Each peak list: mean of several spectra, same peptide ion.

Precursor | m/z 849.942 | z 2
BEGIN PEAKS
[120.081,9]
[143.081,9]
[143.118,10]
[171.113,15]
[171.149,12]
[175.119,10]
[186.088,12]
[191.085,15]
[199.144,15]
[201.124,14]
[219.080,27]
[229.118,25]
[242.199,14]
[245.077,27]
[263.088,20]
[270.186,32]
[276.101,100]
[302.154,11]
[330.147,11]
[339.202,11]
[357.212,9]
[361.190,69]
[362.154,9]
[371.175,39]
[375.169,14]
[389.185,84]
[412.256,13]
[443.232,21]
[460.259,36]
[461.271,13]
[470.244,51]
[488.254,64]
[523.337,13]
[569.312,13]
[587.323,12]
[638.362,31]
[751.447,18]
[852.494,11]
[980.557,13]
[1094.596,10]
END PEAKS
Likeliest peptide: RLPGVDITQNGGSGQLS
Confidence in the match: highly likely, 90%
Modified residues: none
Molecular formula: C70H119N23O26
Calculated mass: 1697.8697 Da
Explained intensity: 13%
Source protein: Vitamin B12 transporter BtuB (btuB, P06129)
Position in protein: 68-84
Protein's organism: Escherichia coli
Residues the ladder does not order: R1-V5, G11-S17
Ions assigned: 201.124 [y2-H2O], 242.199 [a2], 523.337 [b5], 638.362 [b6], 751.447 [b7], 852.494 [b8], 980.557 [b9], 1094.596 [b10]

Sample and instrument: Biological source: Escherichia coli. Fragmentation | HCD.